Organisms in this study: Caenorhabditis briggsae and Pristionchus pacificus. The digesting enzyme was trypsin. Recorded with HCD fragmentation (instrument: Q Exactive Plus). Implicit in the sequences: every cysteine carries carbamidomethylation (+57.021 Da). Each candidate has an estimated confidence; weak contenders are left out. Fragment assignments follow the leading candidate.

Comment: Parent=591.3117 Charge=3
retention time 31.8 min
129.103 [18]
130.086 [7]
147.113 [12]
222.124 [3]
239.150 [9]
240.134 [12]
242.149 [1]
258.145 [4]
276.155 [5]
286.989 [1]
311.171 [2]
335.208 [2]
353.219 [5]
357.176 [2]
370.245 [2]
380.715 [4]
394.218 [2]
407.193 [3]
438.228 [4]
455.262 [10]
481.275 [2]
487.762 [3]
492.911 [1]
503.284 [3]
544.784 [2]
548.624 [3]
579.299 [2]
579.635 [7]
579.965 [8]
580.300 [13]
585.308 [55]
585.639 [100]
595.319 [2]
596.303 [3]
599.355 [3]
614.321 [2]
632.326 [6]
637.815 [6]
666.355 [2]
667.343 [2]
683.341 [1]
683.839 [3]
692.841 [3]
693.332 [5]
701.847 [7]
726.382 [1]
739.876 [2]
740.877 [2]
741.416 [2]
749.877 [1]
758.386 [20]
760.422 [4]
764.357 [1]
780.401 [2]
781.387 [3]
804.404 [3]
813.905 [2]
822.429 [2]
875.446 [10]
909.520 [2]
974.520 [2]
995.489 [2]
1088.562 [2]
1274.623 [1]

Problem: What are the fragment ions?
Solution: 147.113 -> y1 +K, 276.155 -> y2 +E, 503.284 -> y4 +NI, 632.326 -> y5 +E, 760.422 -> y6 +K, 380.715 -> y6++, 875.446 -> y7 +D, 438.228 -> y7++, 974.520 -> y8 +V, 487.762 -> y8++, 1088.562 -> y9 +N, 544.784 -> y9++, 580.300 -> y10++ +A, 1274.623 -> y11 +D, 637.815 -> y11++, 701.847 -> y12++ +Q, 758.386 -> y13++ +L, 822.429 -> y14++ +K, 548.624 -> y14+++, 370.245 -> b3 +QKL, 129.103 -> y1-H2O, 130.086 -> y1-NH3, 258.145 -> y2-H2O, 614.321 -> y5-H2O, 692.841 -> y12-H2O++, 693.332 -> y12-NH3++, 749.877 -> y13-NH3++, 239.150 -> b2-H2O, 240.134 -> b2-NH3, 353.219 -> b3-NH3, 481.275 -> b4-NH3, 595.319 -> b5-H2O, 596.303 -> b5-NH3, 666.355 -> b6-H2O, 667.343 -> b6-NH3, 780.401 -> b7-H2O, 781.387 -> b7-NH3, 995.489 -> b9-NH3, 683.341 -> b12-H2O++, 683.839 -> b12-NH3++, 739.876 -> b13-H2O++, 804.404 -> b14-H2O++, 585.308 -> prec-H2O+++, 585.639 -> prec-NH3+++, 242.149 -> LQ internal, 357.176 -> LQD internal

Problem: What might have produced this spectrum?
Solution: QKLQDANVDKENIEK [99%]